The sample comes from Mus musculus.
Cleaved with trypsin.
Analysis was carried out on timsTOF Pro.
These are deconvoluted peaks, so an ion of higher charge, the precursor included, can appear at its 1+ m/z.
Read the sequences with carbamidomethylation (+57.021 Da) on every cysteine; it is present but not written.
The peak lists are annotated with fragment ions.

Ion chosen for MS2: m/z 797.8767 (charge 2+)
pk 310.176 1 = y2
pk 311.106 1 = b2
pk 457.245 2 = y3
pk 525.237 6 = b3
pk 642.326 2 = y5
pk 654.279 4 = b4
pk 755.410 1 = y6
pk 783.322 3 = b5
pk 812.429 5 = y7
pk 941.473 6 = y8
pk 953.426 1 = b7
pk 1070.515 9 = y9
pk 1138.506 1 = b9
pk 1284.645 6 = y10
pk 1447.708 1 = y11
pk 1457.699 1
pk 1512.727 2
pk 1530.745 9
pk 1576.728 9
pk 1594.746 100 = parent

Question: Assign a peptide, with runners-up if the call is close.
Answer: {"M(ox)YK(hib)EEGLNAFYK": 0.90}